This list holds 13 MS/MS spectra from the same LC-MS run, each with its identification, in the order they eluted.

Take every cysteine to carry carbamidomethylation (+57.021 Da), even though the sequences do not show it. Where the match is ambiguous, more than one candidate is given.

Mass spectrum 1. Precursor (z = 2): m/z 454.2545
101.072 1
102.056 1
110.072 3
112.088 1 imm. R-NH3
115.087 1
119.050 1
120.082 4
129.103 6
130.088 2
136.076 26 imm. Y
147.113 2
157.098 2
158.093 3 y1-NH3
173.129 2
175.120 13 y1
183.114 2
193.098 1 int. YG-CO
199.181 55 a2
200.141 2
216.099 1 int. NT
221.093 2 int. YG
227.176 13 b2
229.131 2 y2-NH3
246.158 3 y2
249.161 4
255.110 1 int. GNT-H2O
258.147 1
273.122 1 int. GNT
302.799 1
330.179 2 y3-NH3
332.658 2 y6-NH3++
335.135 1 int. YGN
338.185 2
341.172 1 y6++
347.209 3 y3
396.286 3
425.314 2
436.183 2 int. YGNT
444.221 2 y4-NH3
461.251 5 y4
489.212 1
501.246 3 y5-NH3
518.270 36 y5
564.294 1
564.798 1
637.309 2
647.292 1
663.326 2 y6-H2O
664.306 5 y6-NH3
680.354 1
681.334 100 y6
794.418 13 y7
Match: LLYGNTAR 99%
Modified residues: none | Molecular formula: C40H66N12O12

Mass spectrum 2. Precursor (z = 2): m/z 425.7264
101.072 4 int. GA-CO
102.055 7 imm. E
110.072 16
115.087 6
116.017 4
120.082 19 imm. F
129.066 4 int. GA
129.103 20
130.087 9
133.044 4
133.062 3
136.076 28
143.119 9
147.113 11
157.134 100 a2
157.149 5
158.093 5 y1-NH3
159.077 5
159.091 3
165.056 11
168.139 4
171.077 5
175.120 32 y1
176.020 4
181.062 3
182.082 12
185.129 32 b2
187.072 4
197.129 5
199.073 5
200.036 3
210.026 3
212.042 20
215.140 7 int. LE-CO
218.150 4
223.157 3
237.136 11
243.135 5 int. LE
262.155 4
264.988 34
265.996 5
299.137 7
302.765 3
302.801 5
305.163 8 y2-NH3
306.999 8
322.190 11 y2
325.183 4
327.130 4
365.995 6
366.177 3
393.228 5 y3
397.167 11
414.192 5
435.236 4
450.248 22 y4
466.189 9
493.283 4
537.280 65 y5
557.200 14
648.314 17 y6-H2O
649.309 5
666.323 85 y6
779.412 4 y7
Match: ALESGAFR 99%
Modified residues: none | Molecular formula: C37H59N11O12

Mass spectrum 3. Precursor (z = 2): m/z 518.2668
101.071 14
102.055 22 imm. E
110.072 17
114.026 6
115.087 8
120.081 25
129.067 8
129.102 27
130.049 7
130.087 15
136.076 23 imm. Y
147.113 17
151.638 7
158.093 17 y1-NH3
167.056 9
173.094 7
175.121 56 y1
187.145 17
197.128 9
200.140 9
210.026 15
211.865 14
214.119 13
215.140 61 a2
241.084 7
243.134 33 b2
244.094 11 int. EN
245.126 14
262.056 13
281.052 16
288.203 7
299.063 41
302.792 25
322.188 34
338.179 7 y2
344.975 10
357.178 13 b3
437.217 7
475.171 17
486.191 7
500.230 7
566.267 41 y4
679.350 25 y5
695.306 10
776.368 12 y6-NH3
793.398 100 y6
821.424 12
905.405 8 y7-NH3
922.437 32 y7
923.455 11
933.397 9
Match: LENINNYR 99%
Modified residues: none | Molecular formula: C44H70N14O15

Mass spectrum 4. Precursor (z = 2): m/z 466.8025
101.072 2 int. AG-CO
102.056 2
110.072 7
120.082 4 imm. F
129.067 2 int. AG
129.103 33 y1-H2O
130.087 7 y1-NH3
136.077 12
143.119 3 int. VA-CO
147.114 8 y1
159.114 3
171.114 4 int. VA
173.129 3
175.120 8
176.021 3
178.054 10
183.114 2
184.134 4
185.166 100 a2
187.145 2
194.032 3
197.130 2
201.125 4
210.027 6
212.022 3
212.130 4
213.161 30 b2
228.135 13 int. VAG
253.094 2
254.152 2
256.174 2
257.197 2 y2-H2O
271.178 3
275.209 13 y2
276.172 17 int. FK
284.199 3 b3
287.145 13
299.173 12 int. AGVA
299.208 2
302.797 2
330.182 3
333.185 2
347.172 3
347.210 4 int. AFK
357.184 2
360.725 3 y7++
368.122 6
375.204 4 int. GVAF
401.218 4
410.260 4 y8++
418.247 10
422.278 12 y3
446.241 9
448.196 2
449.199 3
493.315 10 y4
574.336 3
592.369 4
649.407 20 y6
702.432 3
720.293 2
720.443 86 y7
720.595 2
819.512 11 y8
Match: LVAGVAFKK 99%
Modified residues: none | Molecular formula: C45H77N11O10

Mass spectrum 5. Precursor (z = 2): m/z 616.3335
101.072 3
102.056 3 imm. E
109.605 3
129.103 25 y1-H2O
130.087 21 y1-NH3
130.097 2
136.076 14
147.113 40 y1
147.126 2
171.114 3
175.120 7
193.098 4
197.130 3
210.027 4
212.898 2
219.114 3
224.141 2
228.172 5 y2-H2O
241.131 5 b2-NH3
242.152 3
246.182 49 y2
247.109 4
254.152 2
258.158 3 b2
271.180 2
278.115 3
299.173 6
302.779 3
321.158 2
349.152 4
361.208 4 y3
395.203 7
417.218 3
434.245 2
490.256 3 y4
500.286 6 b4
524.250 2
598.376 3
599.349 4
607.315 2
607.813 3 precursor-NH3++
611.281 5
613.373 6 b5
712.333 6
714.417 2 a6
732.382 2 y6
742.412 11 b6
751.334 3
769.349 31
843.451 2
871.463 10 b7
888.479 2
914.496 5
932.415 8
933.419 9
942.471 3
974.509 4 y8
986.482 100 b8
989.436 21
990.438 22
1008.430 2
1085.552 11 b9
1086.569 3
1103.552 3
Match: TRLELEEDVK 99%
Modified residues: none | Molecular formula: C52H90N14O20

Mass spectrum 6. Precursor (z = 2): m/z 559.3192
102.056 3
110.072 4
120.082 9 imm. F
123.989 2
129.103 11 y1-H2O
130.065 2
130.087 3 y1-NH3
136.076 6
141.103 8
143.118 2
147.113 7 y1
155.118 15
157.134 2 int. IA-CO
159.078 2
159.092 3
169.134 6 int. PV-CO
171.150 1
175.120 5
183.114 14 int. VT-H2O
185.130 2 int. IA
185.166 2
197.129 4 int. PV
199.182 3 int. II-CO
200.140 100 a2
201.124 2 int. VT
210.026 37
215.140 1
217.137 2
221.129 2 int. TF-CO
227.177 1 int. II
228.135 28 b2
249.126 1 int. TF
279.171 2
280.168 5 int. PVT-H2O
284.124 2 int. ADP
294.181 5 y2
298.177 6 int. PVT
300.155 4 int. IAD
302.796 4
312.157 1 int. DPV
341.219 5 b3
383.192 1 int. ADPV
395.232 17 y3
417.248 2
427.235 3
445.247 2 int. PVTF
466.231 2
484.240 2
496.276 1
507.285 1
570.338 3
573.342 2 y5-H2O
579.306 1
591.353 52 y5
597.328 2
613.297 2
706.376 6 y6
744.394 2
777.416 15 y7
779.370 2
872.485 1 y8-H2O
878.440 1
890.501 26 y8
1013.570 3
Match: NIIADPVTFK 99%
Modified residues: none | Molecular formula: C52H84N12O15

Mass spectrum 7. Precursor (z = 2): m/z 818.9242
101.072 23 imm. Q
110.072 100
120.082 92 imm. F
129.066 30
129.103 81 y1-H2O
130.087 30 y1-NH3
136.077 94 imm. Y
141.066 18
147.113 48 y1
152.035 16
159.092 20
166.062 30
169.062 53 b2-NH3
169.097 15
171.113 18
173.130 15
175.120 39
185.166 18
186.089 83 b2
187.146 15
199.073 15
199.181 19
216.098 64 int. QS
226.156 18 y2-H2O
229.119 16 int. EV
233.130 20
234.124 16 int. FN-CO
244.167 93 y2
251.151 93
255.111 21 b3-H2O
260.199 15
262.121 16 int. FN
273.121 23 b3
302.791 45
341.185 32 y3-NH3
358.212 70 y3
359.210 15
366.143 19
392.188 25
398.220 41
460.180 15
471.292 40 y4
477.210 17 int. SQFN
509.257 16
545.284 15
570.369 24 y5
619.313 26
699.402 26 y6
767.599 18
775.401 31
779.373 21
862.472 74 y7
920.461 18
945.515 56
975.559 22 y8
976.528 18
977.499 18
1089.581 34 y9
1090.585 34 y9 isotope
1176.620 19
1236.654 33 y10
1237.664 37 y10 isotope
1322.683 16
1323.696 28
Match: GQSQFNIYEVINPK 99%
Modified residues: none | Molecular formula: C74H113N19O23

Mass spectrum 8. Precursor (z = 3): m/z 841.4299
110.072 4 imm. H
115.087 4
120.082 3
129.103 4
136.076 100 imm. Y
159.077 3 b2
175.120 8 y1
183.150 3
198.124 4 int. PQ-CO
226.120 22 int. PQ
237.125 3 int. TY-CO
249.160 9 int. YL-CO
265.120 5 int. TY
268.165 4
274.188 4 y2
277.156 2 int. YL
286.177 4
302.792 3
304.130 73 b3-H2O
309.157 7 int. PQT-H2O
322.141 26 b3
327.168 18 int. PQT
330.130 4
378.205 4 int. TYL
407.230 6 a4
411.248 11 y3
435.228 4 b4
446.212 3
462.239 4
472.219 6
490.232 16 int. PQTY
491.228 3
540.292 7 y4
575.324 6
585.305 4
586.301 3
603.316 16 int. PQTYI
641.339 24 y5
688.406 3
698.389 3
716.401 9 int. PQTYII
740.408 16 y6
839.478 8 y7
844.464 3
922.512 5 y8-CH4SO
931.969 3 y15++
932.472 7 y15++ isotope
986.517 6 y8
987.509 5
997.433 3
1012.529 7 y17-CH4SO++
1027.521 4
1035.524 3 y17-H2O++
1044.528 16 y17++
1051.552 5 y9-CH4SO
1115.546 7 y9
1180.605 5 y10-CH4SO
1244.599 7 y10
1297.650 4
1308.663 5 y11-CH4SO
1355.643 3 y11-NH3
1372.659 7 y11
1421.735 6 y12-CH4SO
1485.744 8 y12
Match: GTYLPQTYIIQEEM(ox)VVTEHVR 99%
Modified residues: oxidation on M14 | Molecular formula: C112H176N28O36S

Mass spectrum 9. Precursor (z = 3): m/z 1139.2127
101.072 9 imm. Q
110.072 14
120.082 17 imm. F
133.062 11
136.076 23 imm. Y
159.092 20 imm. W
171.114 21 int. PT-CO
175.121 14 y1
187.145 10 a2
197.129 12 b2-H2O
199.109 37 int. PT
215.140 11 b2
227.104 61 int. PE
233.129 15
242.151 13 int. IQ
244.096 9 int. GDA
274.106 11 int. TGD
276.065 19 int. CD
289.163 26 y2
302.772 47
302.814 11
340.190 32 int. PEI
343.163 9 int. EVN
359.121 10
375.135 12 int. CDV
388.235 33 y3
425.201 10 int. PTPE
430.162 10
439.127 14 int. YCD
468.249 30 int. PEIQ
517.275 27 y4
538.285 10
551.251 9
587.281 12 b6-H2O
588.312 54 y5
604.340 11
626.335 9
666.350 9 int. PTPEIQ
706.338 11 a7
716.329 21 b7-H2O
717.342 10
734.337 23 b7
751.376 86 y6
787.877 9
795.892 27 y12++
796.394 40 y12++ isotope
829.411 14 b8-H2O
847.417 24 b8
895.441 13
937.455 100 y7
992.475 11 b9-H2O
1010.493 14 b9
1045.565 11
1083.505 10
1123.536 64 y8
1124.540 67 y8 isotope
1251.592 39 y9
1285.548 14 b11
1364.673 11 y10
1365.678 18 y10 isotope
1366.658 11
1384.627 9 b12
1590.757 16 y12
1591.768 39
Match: LTGDAFELYCDVVGSPTPEIQWWYAEVNR 99%
Modified residues: only the fixed ones | Molecular formula: C156H223N37O48S

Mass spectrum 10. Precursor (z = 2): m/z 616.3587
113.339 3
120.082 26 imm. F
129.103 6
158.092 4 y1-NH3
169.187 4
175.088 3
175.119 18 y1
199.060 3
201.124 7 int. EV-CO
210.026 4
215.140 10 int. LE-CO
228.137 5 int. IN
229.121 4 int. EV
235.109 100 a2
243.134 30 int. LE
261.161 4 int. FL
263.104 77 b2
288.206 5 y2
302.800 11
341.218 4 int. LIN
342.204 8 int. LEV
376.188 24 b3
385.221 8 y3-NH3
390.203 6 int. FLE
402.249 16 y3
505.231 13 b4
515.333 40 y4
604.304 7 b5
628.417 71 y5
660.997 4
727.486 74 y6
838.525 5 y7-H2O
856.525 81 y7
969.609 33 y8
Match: DFLEVLINLR 99%
Modified residues: none | Molecular formula: C57H94N14O16

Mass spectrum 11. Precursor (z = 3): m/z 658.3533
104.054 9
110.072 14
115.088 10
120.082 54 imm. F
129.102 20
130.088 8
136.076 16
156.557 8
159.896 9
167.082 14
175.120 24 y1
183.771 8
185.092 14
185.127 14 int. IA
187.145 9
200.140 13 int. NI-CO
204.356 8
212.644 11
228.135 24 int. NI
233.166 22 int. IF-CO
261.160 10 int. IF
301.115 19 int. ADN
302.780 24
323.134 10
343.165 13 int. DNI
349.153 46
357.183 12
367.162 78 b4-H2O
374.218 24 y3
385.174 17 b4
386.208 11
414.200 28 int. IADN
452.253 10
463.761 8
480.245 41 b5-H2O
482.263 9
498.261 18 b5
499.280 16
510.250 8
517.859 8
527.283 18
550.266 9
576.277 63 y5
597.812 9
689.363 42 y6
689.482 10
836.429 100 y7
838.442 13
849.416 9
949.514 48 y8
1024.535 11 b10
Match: (pyro)-QATTIIADNIIFLSDQAR 90%
Modified residues: cyclisation to pyroglutamate on the N-terminus | Molecular formula: C87H141N23O29

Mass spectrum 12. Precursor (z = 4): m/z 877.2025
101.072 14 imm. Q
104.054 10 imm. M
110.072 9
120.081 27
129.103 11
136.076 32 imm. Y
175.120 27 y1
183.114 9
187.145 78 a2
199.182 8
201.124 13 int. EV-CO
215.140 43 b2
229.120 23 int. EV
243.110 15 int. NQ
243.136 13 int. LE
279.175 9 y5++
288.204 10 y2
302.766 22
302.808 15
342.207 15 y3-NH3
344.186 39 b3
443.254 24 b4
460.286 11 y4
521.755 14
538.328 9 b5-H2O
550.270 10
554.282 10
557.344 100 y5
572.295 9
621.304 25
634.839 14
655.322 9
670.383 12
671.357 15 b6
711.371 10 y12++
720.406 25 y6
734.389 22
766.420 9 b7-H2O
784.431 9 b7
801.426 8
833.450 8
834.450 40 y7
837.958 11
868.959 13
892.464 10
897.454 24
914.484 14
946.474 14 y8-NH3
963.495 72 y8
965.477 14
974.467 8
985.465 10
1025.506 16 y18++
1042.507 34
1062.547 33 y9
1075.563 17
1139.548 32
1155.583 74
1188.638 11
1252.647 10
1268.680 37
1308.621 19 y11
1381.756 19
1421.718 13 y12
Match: TLEVLDLEGTGLTNQSAQTLLDMVENYPTALR 99%
Modified residues: none | Molecular formula: C151H249N39O54S

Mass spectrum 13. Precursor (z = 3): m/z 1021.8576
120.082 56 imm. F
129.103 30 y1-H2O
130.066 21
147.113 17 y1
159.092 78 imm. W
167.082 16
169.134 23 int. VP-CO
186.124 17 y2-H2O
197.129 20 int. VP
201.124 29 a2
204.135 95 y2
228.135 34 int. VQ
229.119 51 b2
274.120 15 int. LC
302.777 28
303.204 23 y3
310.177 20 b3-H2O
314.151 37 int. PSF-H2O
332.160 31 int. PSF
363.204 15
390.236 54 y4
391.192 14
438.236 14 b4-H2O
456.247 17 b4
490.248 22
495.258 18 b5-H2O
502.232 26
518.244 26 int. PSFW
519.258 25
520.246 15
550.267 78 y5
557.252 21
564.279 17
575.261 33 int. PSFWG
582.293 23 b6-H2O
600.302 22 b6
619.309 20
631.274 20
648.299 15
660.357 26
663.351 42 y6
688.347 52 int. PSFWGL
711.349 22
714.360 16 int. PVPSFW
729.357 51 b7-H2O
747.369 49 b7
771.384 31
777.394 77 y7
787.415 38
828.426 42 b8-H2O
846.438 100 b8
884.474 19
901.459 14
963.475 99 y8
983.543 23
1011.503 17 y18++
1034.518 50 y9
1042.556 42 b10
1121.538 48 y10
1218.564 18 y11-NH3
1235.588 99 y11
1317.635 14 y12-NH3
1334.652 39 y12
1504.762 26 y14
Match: EVVQGSFVPVPSFWGLVNSAWNLCSVGK 99%
Modified residues: only the fixed ones | Molecular formula: C142H211N35O39S

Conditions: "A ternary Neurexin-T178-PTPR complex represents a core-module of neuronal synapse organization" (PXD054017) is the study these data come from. The study covers Mus musculus and Rattus norvegicus. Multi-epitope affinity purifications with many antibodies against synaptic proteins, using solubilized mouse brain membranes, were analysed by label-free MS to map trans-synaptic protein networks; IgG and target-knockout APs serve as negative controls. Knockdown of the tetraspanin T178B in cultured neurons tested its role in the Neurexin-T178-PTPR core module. Enzyme: trypsin. Fragmentation = HCD.